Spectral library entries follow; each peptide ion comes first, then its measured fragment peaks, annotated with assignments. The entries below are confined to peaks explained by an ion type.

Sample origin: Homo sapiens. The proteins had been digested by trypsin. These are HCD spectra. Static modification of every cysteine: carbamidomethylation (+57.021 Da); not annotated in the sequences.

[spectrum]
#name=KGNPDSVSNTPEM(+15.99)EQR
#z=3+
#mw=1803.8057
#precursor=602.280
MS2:
175.1202  29% (y1)
181.0981  6% (int. TP-H2O)
186.1242  5% (b2)
199.1084  18% (int. TP)
212.1042  6% (int. NP)
213.0875  6% (int. PD)
216.0987  13% (int. NT)
227.1038  13% (int. PE)
248.1149  5% (b5-NH3 2+)
283.1421  14% (b3-NH3)
286.1503  6% (y2-NH3)
300.1194  5% (int. PDS)
300.1683  17% (b3)
303.1304  7% (int. SNT)
303.1784  47% (y2)
371.1815  26% (y6-CH4SO 2+)
403.1812  87% (y6 2+)
432.2216  20% (y3)
444.7021  5% (y7-H2O 2+)
500.7409  16% (b10 2+)
501.7246  5% (y8-H2O 2+)
512.2487  15% (b5)
515.2588  33% (y4-CH4SO)
579.2574  29% (y4)
581.2755  25% (b6-H2O)
599.2805  34% (b6)
644.3024  29% (y5-CH4SO)
670.3524  8% (a7)
680.3408  12% (b7-H2O)
698.3504  57% (b7)
708.3016  25% (y5)
741.3574  72% (y6-CH4SO)
767.3733  20% (b8-H2O)
785.3813  17% (b8)
805.3550  100% (y6)
899.4240  54% (b9)
1000.4686  5% (b10)
Reliability: 99%

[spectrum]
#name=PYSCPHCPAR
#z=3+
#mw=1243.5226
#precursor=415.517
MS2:
110.0722  38% (imm(H))
133.0438  30% (imm(C(cam)))
136.0764  31% (imm(Y))
158.0934  9% (y1-NH3)
175.1198  49% (y1)
207.1254  15% (int. PH-CO)
223.1093  8% (int. YS-CO)
233.1295  53% (a2)
235.1208  29% (int. PH)
248.0710  8% (int. SC)
251.1026  4% (int. YS)
261.1241  9% (b2)
320.6543  37% (y5 2+)
326.1837  4% (y3-NH3)
343.2106  36% (y3)
369.1801  42% (y6 2+)
395.1505  4% (int. CPH)
449.1994  14% (y7 2+)
486.2144  9% (y4-NH3)
490.1823  8% (b4-H2O)
492.7108  12% (y8 2+)
503.2412  55% (y4)
574.2451  13% (y9 2+)
640.3024  26% (y5)
737.3549  100% (y6)
897.3797  4% (y7)
Reliability: 99%

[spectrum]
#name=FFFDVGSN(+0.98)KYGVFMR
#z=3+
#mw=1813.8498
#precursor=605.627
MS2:
104.0529  3% (imm(M))
120.0807  100% (imm(F))
136.0753  15% (imm(Y))
175.1188  6% (y1)
235.1071  20% (int. FD-CO)
244.1298  3% (int. N(+0.98)K)
263.1016  8% (int. FD)
267.1488  31% (a2)
295.1435  12% (b2)
410.1700  3% (int. FFD)
453.2279  4% (y3)
551.7696  2% (y9 2+)
580.2804  9% (y10 2+)
609.3181  6% (y5)
629.8134  12% (y11 2+)
687.3254  9% (y12 2+)
760.8618  21% (y13 2+)
772.3806  10% (y6)
834.3944  6% (y14 2+)
1015.5018  5% (y8)
1159.5558  4% (y10)
Reliability: 99%

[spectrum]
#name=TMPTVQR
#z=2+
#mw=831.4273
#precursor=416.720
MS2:
175.1189  4% (y1)
205.0997  26% (a2)
300.6763  33% (y5 2+)
402.2440  8% (y3)
503.2904  26% (y4)
583.3180  4% (y5-NH3)
600.3458  100% (y5)
Reliability: 99%